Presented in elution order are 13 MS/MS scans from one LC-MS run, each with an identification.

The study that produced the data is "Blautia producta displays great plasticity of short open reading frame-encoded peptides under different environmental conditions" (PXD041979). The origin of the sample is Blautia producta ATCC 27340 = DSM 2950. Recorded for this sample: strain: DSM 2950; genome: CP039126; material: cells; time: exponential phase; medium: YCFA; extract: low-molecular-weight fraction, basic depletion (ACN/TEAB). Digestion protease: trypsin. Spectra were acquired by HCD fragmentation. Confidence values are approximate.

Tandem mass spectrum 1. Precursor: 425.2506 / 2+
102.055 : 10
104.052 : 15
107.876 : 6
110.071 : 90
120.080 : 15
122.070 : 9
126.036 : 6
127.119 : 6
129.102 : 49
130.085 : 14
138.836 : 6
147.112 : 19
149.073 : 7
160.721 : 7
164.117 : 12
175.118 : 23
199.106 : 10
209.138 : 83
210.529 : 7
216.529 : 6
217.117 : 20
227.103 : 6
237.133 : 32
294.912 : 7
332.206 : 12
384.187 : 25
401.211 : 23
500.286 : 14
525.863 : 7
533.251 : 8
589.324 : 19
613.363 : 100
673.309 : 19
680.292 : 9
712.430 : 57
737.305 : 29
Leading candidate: HVLVPER (almost certain, 99%)
Mods: none; Elemental formula: C38H64N12O10; Calculated mass: 848.4868 Da; Mass error: -0.2 ppm; Order taken from the database: L3-V4, P5-E6
Peak identities:
175.118	y1
401.211	y3
613.363	y5
712.430	y6
237.133	b2
384.187	y3-NH3
332.206	b3-H2O
209.138	a2
199.106	int PE-CO
227.103	int PE
102.055	E immonium
110.071	H immonium

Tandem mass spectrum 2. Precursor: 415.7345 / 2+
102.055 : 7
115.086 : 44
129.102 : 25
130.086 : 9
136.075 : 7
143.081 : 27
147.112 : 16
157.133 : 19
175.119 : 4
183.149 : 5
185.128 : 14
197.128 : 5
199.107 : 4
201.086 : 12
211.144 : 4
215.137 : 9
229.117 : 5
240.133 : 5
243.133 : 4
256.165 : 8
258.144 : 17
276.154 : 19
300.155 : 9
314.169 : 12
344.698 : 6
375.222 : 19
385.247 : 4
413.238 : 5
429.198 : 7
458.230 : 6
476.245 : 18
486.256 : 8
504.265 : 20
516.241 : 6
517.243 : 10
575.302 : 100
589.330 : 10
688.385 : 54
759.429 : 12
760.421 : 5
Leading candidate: AAIAEVEK (almost certain, 99%)
Mods: none; Elemental formula: C36H63N9O13; Calculated mass: 829.4545 Da; Mass error: -0.1 ppm; Order taken from the database: none
Peak identities:
147.112	y1
276.154	y2
375.222	y3
504.265	y4
575.302	y5
688.385	y6
344.698	y6 2+
759.429	y7
143.081	b2
256.165	b3
129.102	y1-H2O
130.086	y1-NH3
258.144	y2-H2O
486.256	y4-H2O
115.086	a2
157.133	int AI-CO
185.128	int AI
201.086	int AE
229.117	int EV
300.155	int AEV
314.169	int IAE
413.238	int IAEV
429.198	int AEVE
102.055	E immonium

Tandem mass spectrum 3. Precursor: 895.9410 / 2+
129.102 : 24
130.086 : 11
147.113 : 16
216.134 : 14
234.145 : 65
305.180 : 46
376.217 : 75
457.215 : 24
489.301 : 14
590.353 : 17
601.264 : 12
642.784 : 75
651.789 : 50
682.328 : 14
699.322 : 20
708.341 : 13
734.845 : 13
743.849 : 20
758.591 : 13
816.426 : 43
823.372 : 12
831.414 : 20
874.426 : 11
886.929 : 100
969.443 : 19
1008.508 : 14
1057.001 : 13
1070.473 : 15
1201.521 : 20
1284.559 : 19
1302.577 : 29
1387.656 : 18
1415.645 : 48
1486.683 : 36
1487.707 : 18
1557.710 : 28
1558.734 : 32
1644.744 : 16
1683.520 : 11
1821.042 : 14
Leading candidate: EGRNPQTGETMTIAASK (almost certain, 99%)
Mods: none; Elemental formula: C72H123N23O28S; Calculated mass: 1789.8629 Da; Mass error: +2.6 ppm; Order taken from the database: G2-N4, P5-Q6, G8-E9
Peak identities:
147.113	y1
234.145	y2
305.180	y3
376.217	y4
489.301	y5
590.353	y6
1008.508	y10
831.414	y16 2+
457.215	b4
682.328	b6
969.443	b9
1070.473	b10
1201.521	b11
601.264	b11 2+
1302.577	b12
651.789	b12 2+
1415.645	b13
708.341	b13 2+
1486.683	b14
743.849	b14 2+
1557.710	b15
1644.744	b16
129.102	y1-H2O
130.086	y1-NH3
216.134	y2-H2O
823.372	b8-NH3
1284.559	b12-H2O
642.784	b12-H2O 2+
699.322	b13-H2O 2+
734.845	b14-H2O 2+
1387.656	a13
886.929	p-H2O 2+

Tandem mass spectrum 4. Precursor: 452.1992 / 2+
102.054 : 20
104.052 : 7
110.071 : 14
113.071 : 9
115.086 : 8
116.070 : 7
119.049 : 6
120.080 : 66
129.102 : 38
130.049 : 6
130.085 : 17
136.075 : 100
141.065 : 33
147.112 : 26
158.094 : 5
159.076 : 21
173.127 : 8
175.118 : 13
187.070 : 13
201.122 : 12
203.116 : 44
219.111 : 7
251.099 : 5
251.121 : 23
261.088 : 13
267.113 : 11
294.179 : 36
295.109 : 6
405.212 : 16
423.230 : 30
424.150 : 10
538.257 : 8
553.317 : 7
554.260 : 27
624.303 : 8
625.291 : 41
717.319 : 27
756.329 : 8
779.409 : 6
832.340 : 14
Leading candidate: ADYMEFK (almost certain, 99%)
Mods: none; Elemental formula: C41H58N8O13S; Calculated mass: 902.3844 Da; Mass error: -0.6 ppm; Order taken from the database: M4-E5
Peak identities:
147.112	y1
294.179	y2
554.260	y4
717.319	y5
832.340	y6
187.070	b2
129.102	y1-H2O
130.085	y1-NH3
405.212	y3-H2O
159.076	a2
261.088	int ME
267.113	int YM-CO
295.109	int YM
424.150	int YME
102.054	E immonium
104.052	M immonium
120.080	F immonium
136.075	Y immonium

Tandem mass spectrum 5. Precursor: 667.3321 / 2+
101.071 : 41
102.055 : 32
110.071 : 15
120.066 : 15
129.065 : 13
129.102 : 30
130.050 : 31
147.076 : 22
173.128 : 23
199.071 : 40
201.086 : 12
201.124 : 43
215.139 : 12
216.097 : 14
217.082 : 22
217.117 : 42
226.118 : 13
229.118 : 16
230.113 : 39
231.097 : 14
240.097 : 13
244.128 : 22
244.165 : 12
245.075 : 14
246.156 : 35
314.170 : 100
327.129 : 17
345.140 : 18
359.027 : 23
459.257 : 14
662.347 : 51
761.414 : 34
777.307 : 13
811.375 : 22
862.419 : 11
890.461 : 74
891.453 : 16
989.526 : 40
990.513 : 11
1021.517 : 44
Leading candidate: DTQVEVSLTDAR (almost certain, 99%)
Mods: none; Elemental formula: C54H92N16O23; Calculated mass: 1332.6521 Da; Mass error: -1.9 ppm; Order taken from the database: D1-T2, S7-D10, A11-R12
Peak identities:
246.156	y2
662.347	y6
761.414	y7
890.461	y8
989.526	y9
217.082	b2
345.140	b3
199.071	b2-H2O
327.129	b3-H2O
101.071	Q immonium
102.055	E immonium

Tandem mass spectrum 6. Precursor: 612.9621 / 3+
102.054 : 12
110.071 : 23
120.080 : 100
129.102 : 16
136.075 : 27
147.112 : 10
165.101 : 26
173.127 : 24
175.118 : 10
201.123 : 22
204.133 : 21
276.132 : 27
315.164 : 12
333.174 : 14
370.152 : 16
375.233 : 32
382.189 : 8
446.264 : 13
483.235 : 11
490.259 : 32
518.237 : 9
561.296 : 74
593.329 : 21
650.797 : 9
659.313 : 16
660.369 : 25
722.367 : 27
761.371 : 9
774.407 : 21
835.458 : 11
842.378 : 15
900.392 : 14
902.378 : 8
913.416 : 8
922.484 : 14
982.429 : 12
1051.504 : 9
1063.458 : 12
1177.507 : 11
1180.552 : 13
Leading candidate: FQMIHENYNVADLSR (almost certain, 99%)
Mods: none; Elemental formula: C80H121N23O25S; Calculated mass: 1835.8625 Da; Mass error: +1.1 ppm; Order taken from the database: F1-Q2, M3-I4, L13-S14
Peak identities:
175.118	y1
375.233	y3
490.259	y4
561.296	y5
660.369	y6
774.407	y7
1051.504	y9
1180.552	y10
659.313	y11 2+
276.132	b2
900.392	b7
1063.458	b8
1177.507	b9
650.797	y11-NH3 2+
173.127	int LS-CO
201.123	int LS
382.189	int MIH
102.054	E immonium
110.071	H immonium
120.080	F immonium
136.075	Y immonium

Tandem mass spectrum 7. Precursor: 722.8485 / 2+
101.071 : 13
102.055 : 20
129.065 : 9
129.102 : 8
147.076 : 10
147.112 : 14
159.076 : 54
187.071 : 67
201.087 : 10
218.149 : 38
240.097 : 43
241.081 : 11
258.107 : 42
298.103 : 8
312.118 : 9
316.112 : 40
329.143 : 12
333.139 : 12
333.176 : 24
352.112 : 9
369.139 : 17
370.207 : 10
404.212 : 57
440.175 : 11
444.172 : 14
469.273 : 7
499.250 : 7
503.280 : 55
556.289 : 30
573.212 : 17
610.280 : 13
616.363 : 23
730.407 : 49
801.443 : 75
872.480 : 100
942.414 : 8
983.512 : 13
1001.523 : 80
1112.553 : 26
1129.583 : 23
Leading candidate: DAEQEAANIVADAK (almost certain, 99%)
Mods: none; Elemental formula: C59H97N17O25; Calculated mass: 1443.6842 Da; Mass error: -1.2 ppm; Order taken from the database: D1-A2
Peak identities:
147.112	y1
218.149	y2
333.176	y3
404.212	y4
503.280	y5
616.363	y6
730.407	y7
801.443	y8
872.480	y9
1001.523	y10
1129.583	y11
187.071	b2
316.112	b3
444.172	b4
573.212	b5
942.414	b9
129.102	y1-H2O
983.512	y10-H2O
1112.553	y11-NH3
556.289	y11-H2O 2+
298.103	b3-H2O
159.076	a2
201.087	int AE
240.097	int EQ-H2O
258.107	int EQ
329.143	int AEQ
370.207	int AANI
101.071	Q immonium
102.055	E immonium

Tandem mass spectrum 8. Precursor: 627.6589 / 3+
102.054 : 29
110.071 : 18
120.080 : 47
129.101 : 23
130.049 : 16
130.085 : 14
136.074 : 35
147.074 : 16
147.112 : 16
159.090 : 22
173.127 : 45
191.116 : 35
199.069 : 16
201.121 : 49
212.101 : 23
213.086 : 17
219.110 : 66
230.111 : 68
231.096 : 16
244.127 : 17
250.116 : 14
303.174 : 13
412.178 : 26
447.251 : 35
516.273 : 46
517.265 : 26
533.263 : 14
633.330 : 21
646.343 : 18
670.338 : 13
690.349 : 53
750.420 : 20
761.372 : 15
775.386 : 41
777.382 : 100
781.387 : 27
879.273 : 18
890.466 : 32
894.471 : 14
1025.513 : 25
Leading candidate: FALPNAEIMIHQPSGGAK (highly likely, 90%)
Mods: none; Elemental formula: C84H133N23O24S; Calculated mass: 1879.9615 Da; Mass error: -3.5 ppm; Order taken from the database: F1-A2, L3-I8, H11-Q12, P13-S14, G15-A17
Peak identities:
147.112	y1
516.273	y6
781.387	y8
894.471	y9
1025.513	y10
219.110	b2
775.386	b14 2+
129.101	y1-H2O
130.085	y1-NH3
201.121	y2-NH3
191.116	a2
412.178	int PNAE
102.054	E immonium
110.071	H immonium
120.080	F immonium

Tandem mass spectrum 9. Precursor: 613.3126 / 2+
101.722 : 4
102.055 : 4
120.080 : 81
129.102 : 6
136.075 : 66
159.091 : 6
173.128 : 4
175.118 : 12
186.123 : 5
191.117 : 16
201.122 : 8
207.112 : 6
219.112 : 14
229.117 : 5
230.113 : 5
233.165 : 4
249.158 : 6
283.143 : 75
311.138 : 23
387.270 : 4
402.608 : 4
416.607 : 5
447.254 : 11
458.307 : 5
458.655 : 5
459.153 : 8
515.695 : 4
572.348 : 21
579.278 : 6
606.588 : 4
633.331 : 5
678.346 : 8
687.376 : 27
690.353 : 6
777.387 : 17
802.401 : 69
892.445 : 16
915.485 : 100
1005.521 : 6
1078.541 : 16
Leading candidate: FYLDDNALVR (almost certain, 99%)
Mods: none; Elemental formula: C56H84N14O17; Calculated mass: 1224.6139 Da; Mass error: -2.6 ppm; Order taken from the database: L8-V9
Peak identities:
175.118	y1
387.270	y3
458.307	y4
572.348	y5
687.376	y6
802.401	y7
915.485	y8
1078.541	y9
311.138	b2
283.143	a2
201.122	int LD-CO
229.117	int LD
120.080	F immonium
136.075	Y immonium

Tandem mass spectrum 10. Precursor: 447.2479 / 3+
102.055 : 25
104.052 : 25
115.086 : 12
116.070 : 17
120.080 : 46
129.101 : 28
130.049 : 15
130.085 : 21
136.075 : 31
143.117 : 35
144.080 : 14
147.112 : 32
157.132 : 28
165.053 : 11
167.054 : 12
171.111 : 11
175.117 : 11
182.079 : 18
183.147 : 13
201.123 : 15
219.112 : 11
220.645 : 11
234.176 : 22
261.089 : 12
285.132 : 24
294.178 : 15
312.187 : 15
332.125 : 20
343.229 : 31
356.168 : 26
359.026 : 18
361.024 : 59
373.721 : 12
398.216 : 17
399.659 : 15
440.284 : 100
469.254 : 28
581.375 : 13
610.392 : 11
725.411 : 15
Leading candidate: AVMEALDGLPPVK (almost certain, 99%)
Mods: none; Elemental formula: C60H102N14O18S; Calculated mass: 1338.7217 Da; Mass error: +0.1 ppm; Order taken from the database: A1-V2, M3-L6, G8-L9, P11-V12
Peak identities:
147.112	y1
343.229	y3
440.284	y4
220.645	y4 2+
610.392	y6
725.411	y7
171.111	b2
129.101	y1-H2O
130.085	y1-NH3
143.117	a2
294.178	int PPV
332.125	int MEA
102.055	E immonium
104.052	M immonium

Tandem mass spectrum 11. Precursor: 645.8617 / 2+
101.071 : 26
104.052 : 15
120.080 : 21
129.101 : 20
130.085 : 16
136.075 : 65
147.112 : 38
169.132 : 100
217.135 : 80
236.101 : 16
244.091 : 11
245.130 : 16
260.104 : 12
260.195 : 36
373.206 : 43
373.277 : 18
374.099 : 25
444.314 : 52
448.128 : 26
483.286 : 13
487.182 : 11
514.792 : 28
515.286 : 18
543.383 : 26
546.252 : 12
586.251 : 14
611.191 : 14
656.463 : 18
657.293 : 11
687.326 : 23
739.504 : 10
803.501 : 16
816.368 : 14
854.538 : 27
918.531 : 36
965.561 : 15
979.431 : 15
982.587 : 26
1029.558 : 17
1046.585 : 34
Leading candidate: LMQDM[+15.9949]LVAILK (almost certain, 99%)
Mods: oxidation on M5; Elemental formula: C57H103N13O16S2; Calculated mass: 1289.7087 Da; Mass error: +0.1 ppm; Order taken from the database: L1-M2
Peak identities:
147.112	y1
260.195	y2
373.277	y3
444.314	y4
543.383	y5
656.463	y6
803.501	y7
918.531	y8
1046.585	y9
245.130	b2
129.101	y1-H2O
130.085	y1-NH3
739.504	y7-CH4SO
982.587	y9-CH4SO
1029.558	y9-NH3
514.792	y9-H2O 2+
515.286	y9-NH3 2+
217.135	a2
244.091	int QD
260.104	int MQ
101.071	Q immonium
104.052	M immonium

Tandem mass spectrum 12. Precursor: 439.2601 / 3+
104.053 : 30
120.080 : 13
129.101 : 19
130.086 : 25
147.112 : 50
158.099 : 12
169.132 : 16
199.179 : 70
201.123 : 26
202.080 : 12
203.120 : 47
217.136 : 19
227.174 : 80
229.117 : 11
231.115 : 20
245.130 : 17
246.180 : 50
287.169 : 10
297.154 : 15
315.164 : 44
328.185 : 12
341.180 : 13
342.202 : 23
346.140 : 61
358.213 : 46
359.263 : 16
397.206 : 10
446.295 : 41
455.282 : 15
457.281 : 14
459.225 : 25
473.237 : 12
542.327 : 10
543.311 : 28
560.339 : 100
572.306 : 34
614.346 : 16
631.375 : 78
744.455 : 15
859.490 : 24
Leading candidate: ILMVDLANSLVK (almost certain, 99%)
Mods: none; Elemental formula: C59H106N14O17S; Calculated mass: 1314.7581 Da; Mass error: +0.3 ppm; Order taken from the database: none
Peak identities:
147.112	y1
246.180	y2
359.263	y3
446.295	y4
560.339	y5
631.375	y6
744.455	y7
859.490	y8
227.174	b2
358.213	b3
457.281	b4
572.306	b5
129.101	y1-H2O
130.086	y1-NH3
542.327	y5-H2O
543.311	y5-NH3
614.346	y6-NH3
199.179	a2
201.123	int SL
202.080	int NS
203.120	int MV-CO
217.136	int LM-CO
229.117	int DL
231.115	int MV
245.130	int LM
297.154	int NSL-H2O
315.164	int NSL
328.185	int VDL
346.140	int MVD
459.225	int LMVD
104.053	M immonium

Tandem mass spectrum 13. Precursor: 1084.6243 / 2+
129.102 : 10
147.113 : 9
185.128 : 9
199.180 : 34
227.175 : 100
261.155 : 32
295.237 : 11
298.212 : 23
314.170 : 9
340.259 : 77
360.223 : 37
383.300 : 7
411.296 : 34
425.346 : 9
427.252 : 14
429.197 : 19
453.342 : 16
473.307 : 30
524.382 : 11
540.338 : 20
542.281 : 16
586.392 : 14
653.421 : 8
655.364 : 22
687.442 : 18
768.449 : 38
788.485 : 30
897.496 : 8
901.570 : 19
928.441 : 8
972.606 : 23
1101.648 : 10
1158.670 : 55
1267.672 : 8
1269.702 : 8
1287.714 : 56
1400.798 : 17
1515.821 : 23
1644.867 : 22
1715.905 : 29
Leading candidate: LLIIAEDIEGEALTTLIVNK (almost certain, 99%)
Mods: none; Elemental formula: C98H170N22O32; Calculated mass: 2167.2352 Da; Mass error: -0.5 ppm; Order taken from the database: none
Peak identities:
147.113	y1
261.155	y2
360.223	y3
473.307	y4
586.392	y5
687.442	y6
788.485	y7
901.570	y8
972.606	y9
1101.648	y10
1158.670	y11
1287.714	y12
1400.798	y13
1515.821	y14
1644.867	y15
1715.905	y16
227.175	b2
340.259	b3
453.342	b4
524.382	b5
653.421	b6
768.449	b7
1267.672	b12
129.102	y1-H2O
1269.702	y12-H2O
199.180	a2
425.346	a4
185.128	int IA
298.212	int IIA
314.170	int IAE
411.296	int LIIA
427.252	int IIAE
429.197	int IAED